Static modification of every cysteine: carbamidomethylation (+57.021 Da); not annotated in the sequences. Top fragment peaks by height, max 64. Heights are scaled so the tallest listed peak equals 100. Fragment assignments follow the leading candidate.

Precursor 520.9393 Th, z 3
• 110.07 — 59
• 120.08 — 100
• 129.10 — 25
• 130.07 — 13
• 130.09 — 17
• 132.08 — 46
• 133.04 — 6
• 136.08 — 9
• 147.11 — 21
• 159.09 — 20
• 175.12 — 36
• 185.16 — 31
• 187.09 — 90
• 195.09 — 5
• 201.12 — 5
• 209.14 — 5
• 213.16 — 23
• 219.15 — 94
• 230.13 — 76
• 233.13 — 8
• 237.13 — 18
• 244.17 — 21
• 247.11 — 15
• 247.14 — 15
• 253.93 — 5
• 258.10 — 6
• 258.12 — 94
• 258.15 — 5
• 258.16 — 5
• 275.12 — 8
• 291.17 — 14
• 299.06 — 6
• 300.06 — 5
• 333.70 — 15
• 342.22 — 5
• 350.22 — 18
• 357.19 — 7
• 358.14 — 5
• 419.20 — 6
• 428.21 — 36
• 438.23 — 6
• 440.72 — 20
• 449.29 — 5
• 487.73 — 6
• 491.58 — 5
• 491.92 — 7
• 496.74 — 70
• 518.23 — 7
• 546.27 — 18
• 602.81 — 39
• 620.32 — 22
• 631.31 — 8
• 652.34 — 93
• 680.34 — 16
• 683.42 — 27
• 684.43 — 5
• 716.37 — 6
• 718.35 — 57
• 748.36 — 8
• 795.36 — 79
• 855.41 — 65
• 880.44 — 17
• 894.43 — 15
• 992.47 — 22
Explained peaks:
175.12	y1+
518.23	y4+
631.31	y5+
718.35	y6+
855.41	y7+
428.21	y7++
992.47	y8+
496.74	y8++
546.27	y9++
602.81	y10++
652.34	y11++
258.12	b2+
357.19	b3+
419.20	y7-H2O++
487.73	y8-H2O++
230.13	a2+
185.16	internal VL-CO
201.12	internal SL
209.14	internal VH-CO
213.16	internal VL
237.13	internal VH
275.12	internal HH
350.22	internal LVH
449.29	internal VLVH
110.07	imm(H)
159.09	imm(W)
Putative peptide: AWVLVHHSLNNDR (confidence 0.99)
Modifications: none
Molecular formula: C69H105N23O19
Intensity explained: 51%
Protein match: Bifunctional lysine-specific demethylase and histidyl-hydroxylase (NEMVEDRAFT_v1g216486, A7SRW4)
Precursor neutral mass: 1559.796 Da

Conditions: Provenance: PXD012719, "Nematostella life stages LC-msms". Organism: Nematostella vectensis. Digestion protease: trypsin. Note that the data were acquired on Q Exactive with HCD fragmentation.